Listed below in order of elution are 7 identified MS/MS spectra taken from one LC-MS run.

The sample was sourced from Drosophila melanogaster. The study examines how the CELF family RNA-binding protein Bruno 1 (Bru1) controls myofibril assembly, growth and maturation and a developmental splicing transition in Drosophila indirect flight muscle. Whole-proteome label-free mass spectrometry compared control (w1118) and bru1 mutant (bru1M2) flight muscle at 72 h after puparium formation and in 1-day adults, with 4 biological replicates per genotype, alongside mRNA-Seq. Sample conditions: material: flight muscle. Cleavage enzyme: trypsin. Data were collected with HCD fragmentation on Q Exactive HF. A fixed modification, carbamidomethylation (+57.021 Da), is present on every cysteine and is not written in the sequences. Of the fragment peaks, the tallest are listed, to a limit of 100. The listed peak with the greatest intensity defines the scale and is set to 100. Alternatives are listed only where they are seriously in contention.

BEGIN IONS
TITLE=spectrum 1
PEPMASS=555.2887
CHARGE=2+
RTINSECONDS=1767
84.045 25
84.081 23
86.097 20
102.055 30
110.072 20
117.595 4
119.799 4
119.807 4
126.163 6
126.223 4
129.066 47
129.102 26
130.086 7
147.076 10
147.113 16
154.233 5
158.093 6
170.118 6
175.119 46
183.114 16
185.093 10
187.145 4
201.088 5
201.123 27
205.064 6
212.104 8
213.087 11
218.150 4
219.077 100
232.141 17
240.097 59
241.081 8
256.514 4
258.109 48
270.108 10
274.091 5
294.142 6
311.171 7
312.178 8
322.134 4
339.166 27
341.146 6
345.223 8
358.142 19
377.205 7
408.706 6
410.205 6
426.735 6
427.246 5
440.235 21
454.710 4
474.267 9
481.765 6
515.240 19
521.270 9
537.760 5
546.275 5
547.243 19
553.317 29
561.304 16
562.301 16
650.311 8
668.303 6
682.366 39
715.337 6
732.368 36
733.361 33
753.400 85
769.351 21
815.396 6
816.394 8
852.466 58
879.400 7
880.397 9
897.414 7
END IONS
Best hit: EQVAELQHR [0.99]
Formula: C46H76N16O16 | Error: +0.3 ppm | Matched intensity: 45%
Peaks accounted for: 84.045 imm. E-H2O, 86.097 imm. L/I, 102.055 a1, 110.072 imm. H, 158.093 y1-NH3, 175.119 y1, 201.088 internal-AE, 240.097 b2-H2O, 241.081 b2-NH3, 258.109 b2, 312.178 y2, 339.166 b3-H2O, 377.205 y6++, 410.205 b4-H2O, 426.735 y7++, 440.235 y3, 481.765 y8-H2O++, 546.275 prec-H2O++, 553.317 y4, 682.366 y5, 753.400 y6, 852.466 y7
Another precursor seems to contribute: DPGATDGGTYR, charge 2, m/z 555.25; its peaks: 213.087 b2, 270.108 b3, 341.146 b4, 668.303 y6, 769.351 y7

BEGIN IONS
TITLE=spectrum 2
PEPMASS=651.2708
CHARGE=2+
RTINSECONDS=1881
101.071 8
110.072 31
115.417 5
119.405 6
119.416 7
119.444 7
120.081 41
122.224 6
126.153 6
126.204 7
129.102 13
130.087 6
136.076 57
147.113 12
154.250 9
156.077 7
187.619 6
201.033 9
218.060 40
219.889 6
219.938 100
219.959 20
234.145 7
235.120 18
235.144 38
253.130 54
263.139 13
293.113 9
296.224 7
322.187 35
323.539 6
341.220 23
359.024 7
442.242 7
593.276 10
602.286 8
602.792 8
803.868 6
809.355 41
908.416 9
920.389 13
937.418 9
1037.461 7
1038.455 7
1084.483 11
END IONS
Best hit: GCFQSETEESK [0.99]
Formula: C52H80N14O23S | Error: +2.2 ppm | Matched intensity: 28%
Peaks accounted for: 101.071 imm. Q, 120.081 imm. F, 129.102 y1-H2O, 130.087 y1-NH3, 147.113 y1, 218.060 b2, 234.145 y2, 593.276 y5, 809.355 y7, 920.389 y8-NH3, 937.418 y8, 1084.483 y9

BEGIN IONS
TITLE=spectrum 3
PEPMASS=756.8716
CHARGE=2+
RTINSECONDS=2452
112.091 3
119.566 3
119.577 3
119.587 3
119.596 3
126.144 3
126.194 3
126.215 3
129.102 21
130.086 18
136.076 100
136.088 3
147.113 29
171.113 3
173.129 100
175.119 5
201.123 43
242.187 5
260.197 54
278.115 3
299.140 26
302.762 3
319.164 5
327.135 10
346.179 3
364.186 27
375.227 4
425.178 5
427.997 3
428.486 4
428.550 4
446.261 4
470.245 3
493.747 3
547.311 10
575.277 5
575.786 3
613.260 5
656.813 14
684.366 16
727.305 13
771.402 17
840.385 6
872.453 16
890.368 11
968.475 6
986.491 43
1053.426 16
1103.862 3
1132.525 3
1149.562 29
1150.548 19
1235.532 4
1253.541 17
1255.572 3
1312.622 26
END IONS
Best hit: SIYYNTSHTADIK [0.99]
Formula: C67H101N17O23 | Error: +2.0 ppm | Matched intensity: 83%
Peaks accounted for: 129.102 y1-H2O, 130.086 y1-NH3, 136.076 imm. Y, 147.113 y1, 173.129 a2, 201.123 b2, 242.187 y2-H2O, 260.197 y2, 278.115 internal-YN, 299.140 internal-YY-CO, 327.135 internal-YY, 346.179 b3-H2O, 364.186 b3, 375.227 y3, 425.178 internal-HTAD, 446.261 y4, 493.747 y9++, 547.311 y5, 575.277 y10++, 656.813 y11++, 684.366 y6, 771.402 y7, 872.453 y8, 968.475 y9-H2O, 986.491 y9, 1132.525 y10-NH3, 1149.562 y10, 1235.532 b11-H2O, 1253.541 b11, 1312.622 y11

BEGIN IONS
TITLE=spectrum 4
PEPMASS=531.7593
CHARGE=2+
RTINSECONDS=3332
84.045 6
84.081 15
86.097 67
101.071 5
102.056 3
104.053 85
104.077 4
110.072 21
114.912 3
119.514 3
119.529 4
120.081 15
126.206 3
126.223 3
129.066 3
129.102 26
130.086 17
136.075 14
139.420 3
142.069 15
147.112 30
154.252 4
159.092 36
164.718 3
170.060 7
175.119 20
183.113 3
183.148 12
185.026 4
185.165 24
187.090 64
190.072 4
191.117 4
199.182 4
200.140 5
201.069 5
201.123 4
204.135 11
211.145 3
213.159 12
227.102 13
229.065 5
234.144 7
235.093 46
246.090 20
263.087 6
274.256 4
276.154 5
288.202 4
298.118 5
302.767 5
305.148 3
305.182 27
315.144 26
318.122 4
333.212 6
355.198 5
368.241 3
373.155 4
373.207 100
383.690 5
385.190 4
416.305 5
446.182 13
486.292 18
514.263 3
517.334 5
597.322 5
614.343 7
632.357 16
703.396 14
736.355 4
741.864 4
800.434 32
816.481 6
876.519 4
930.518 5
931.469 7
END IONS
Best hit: MMWQIPEK [0.99]
Formula: C48H75N11O12S2 | Error: +0.2 ppm | Matched intensity: 57%
Peaks accounted for: 84.045 imm. E-H2O, 84.081 imm. K-NH3, 86.097 imm. L/I, 101.071 imm. Q, 102.056 imm. E, 104.053 imm. M, 129.102 y1-H2O, 130.086 y1-NH3, 147.112 y1, 159.092 imm. W, 183.148 internal-IP-CO, 211.145 internal-IP, 227.102 internal-PE, 235.093 a2, 263.087 b2, 276.154 y2, 315.144 internal-WQ, 355.198 y3-H2O, 373.207 y3, 446.182 internal-MWQ, 486.292 y4, 597.322 y5-NH3, 614.343 y5, 800.434 y6, 931.469 y7
Another precursor seems to contribute: MNLADALVSK, charge 2, m/z 531.29; its peaks: 234.144 y2, 246.090 b2, 333.212 y3, 517.334 y5, 632.357 y6, 703.396 y7, 816.481 y8, 930.518 y9

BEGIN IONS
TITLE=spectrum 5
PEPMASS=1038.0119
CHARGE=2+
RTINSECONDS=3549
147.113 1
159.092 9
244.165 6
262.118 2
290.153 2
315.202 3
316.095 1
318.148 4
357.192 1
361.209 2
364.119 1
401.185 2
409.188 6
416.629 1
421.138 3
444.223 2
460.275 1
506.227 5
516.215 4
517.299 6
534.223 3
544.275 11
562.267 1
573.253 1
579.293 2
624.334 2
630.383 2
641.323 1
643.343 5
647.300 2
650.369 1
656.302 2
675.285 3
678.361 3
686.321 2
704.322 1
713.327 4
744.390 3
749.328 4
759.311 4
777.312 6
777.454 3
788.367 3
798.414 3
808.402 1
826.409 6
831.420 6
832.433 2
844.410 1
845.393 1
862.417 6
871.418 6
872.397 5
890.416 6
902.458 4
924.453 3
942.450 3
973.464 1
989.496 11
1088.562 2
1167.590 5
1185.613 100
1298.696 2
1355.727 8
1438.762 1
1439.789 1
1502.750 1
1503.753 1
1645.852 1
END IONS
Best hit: IGWSEM(ox)GIPVSASTVGGDAPK [0.99]
Formula: C90H143N23O31S | Error: +2.5 ppm | Matched intensity: 70%
Peaks accounted for: 147.113 y1, 159.092 imm. W, 244.165 y2, 315.202 y3, 318.148 internal-M(ox)GI, 357.192 b3, 364.119 internal-SEM(ox), 421.138 internal-SEM(ox)G, 444.223 b4, 544.275 y6, 643.343 y7, 656.302 b6-CH4SO, 678.361 y15++, 713.327 b7-CH4SO, 744.390 y8, 759.311 b7-H2O, 826.409 b8-CH4SO, 831.420 y9, 862.417 a8, 872.397 b8-H2O, 890.416 b8, 902.458 y10, 989.496 y11, 1088.562 y12, 1167.590 y13-H2O, 1185.613 y13, 1298.696 y14, 1355.727 y15, 1438.762 y16-CH4SO, 1502.750 y16, 1503.753 y16 isotope

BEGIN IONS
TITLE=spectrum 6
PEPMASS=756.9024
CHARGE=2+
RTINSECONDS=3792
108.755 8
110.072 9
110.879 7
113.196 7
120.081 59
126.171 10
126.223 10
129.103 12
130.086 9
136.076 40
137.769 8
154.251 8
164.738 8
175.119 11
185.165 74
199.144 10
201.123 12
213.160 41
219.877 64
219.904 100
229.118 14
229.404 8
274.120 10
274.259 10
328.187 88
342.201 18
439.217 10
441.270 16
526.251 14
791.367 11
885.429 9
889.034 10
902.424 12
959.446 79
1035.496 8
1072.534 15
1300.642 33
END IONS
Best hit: VIDLIGTQFSYEK [0.99]
Formula: C70H109N15O22 | Error: +2.0 ppm | Matched intensity: 62%
Peaks accounted for: 120.081 imm. F, 129.103 y1-H2O, 130.086 y1-NH3, 136.076 imm. Y, 185.165 a2, 201.123 internal-ID-CO, 213.160 b2, 229.118 internal-ID, 328.187 b3, 342.201 internal-IDL, 439.217 y3, 441.270 b4, 526.251 y4, 902.424 y7, 959.446 y8, 1072.534 y9, 1300.642 y11

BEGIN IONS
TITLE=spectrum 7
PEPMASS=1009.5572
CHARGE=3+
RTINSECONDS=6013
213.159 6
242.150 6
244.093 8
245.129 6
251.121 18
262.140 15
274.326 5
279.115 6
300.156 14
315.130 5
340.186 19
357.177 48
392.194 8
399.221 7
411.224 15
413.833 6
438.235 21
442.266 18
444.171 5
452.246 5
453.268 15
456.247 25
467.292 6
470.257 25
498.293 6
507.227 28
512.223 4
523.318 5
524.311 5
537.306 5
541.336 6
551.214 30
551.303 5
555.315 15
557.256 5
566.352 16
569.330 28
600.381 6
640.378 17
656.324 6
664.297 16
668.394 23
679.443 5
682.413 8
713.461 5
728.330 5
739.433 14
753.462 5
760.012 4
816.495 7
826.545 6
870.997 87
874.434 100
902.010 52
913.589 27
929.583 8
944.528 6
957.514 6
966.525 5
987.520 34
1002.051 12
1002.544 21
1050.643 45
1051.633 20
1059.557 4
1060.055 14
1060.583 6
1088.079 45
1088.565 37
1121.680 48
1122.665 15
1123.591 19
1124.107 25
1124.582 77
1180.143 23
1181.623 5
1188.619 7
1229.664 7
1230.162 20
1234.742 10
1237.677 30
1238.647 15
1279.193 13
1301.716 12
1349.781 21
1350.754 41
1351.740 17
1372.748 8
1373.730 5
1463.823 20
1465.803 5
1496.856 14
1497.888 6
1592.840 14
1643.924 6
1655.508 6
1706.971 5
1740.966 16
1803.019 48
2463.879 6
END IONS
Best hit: GLADIVVLAGDAEPIEILLHLPLLCEDK [0.99]
Formula: C137H228N32O42S | Error: +2.9 ppm | Matched intensity: 55%
Peaks accounted for: 213.159 internal-IV, 242.150 b3, 244.093 internal-AGD, 262.140 y2, 300.156 internal-LAD, 315.130 internal-AGDA, 340.186 internal-EPI, 357.177 b4, 399.221 internal-ADIV, 411.224 internal-AEPI, 442.266 a5, 452.246 b5-H2O, 453.268 internal-PIEI, 470.257 b5, 541.336 a6, 551.214 y4, 566.352 internal-PIEIL, 569.330 b6, 664.297 y5, 668.394 b7, 679.443 internal-PIEILL, 728.330 internal-PLLCED, 874.434 y7, 902.010 y15++, 957.514 y16-H2O++, 966.525 y16++, 987.520 y8, 1002.051 y17++, 1002.544 y17++ isotope, 1059.557 y18++, 1088.079 y19++, 1123.591 y20++, 1124.582 y9, 1180.143 y21++, 1229.664 y22++, 1230.162 y22++ isotope, 1237.677 y10, 1279.193 y23++, 1350.754 y11, 1463.823 y12, 1592.840 y13, 1803.019 y15
Another precursor seems to contribute: MFPFFDIAHSLLAALAVR, charge 2, m/z 1010.05; its peaks: 279.115 b2, 600.381 y6, 913.589 y9, 1050.643 y10, 1121.680 y11, 1496.856 y14, 1643.924 y15